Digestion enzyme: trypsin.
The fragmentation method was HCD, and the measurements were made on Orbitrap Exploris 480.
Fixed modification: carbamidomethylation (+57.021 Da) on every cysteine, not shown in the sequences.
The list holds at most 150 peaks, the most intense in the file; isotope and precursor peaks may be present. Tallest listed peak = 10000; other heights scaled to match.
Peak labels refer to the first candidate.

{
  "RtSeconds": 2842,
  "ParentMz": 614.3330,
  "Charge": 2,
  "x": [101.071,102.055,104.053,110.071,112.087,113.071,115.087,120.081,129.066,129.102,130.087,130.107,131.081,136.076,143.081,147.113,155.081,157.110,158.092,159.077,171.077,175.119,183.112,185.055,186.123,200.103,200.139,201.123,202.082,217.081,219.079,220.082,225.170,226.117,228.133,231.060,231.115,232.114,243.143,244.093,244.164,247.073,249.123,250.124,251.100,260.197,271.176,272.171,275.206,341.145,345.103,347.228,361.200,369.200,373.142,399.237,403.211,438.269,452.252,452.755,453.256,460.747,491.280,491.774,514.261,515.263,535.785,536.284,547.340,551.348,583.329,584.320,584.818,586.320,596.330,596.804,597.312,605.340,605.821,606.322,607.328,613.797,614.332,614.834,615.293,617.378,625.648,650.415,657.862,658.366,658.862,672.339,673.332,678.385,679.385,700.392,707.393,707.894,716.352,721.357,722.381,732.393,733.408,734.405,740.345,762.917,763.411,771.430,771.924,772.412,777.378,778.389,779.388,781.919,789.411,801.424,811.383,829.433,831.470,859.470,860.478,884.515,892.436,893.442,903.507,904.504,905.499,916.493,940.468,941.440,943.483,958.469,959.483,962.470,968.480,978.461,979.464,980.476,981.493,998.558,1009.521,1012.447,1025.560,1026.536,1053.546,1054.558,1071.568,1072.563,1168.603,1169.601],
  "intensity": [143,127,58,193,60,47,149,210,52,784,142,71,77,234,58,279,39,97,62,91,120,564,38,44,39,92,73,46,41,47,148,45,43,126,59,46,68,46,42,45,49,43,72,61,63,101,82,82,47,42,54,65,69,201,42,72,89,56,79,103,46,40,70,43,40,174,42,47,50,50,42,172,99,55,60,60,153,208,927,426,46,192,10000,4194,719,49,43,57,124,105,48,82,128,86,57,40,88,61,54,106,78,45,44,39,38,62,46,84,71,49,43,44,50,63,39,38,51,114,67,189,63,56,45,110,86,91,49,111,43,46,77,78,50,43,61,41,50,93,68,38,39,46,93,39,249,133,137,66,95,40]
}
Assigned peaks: [(102.055, "E immonium"), (110.071, "H immonium"), (112.087, "R-NH3 immonium"), (120.081, "F immonium"), (157.110, "y1-H2O"), (158.092, "y1-NH3"), (175.119, "y1"), (369.200, "y3"), (399.237, "b3"), (536.284, "y9 2+"), (605.821, "precursor-NH3 2+"), (606.322, "precursor-NH3 2+ 13C"), (614.332, "precursor 2+"), (614.834, "precursor 2+ 13C"), (716.352, "y6"), (829.433, "y7"), (831.470, "a7"), (859.470, "b7"), (860.478, "b7 13C"), (916.493, "b8"), (940.468, "y8-H2O"), (941.440, "y8-NH3"), (958.469, "y8"), (1025.560, "a9"), (1053.546, "b9"), (1054.558, "b9 13C"), (1071.568, "y9"), (1072.563, "y9 13C")]
Proposed peptide: RLELAFEGHR, probability 95%
PTMs: none
Formula: C54H86N18O15
Calculated mass: 1226.6520 Da
Precursor error: -0.5 ppm
Share of listed intensity explained: 65%